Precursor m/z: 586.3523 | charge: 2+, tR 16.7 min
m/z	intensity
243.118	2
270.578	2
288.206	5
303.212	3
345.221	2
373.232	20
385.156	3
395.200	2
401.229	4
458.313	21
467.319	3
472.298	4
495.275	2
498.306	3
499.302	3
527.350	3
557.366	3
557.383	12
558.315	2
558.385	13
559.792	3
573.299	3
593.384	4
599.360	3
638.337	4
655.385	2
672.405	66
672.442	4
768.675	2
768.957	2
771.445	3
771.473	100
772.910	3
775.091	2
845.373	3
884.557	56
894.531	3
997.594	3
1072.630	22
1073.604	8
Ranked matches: {"VGMLVDVLGLR": "near certain, 99%"}
Modified residues: none
Calculated monoisotopic mass: 1170.6795 Da
Cleavages seen: 9 of 10
Observed mass: 1170.690 Da
Residues whose order the peaks leave open: G2-M3
Fragment ions:
y2	288.206
y3	345.221
a4	373.232
b4	401.229
y4	458.313
y9-H2O^2+	499.302
y5	557.383
y6-NH3	655.385
y6	672.405
y7	771.473
y8	884.557
b10	997.594
y10	1072.630

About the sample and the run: The sample was digested using trypsin.